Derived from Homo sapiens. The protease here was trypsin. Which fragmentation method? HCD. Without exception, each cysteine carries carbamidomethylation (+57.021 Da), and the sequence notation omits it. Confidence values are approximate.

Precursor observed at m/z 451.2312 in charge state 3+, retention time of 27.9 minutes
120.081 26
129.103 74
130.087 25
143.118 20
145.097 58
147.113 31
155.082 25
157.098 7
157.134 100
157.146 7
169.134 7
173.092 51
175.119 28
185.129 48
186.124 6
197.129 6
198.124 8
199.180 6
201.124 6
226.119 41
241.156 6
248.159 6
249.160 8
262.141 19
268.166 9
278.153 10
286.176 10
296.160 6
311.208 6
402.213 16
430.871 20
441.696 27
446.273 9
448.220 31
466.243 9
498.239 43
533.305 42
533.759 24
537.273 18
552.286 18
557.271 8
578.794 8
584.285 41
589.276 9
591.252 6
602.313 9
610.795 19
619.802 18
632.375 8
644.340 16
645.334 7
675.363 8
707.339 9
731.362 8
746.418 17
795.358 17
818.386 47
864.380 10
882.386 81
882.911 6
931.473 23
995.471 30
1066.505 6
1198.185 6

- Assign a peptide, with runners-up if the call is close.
  LATALSEEM(+15.99)KDK - almost certain

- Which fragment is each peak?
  {"147.113": "y1", "262.141": "y2", "537.273": "y4", "795.358": "y6", "882.386": "y7", "441.696": "y7++", "995.471": "y8", "498.239": "y8++", "1066.505": "y9", "533.759": "y9++", "584.285": "y10++", "619.802": "y11++", "185.129": "b2", "286.176": "b3", "129.103": "y1-H2O", "130.087": "y1-NH3", "602.313": "y5-CH4SO", "731.362": "y6-CH4SO", "818.386": "y7-CH4SO", "864.380": "y7-H2O", "931.473": "y8-CH4SO", "466.243": "y8-CH4SO++", "552.286": "y10-CH4SO++", "610.795": "y11-H2O++", "268.166": "b3-H2O", "157.134": "a2", "145.097": "internal-AT-CO", "155.082": "internal-AT-H2O", "173.092": "internal-AT", "201.124": "internal-LS"}

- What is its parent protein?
  1-acylglycerol-3-phosphate O-acyltransferase PNPLA3 (PNPLA3, Q9NST1), residues 324 to 335.

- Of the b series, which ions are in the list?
  b2 and b3.

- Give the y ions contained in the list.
  y1, y2, y4, y6, y7, y8, y9, y10 and y11.

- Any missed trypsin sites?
  1, C-terminal to K10.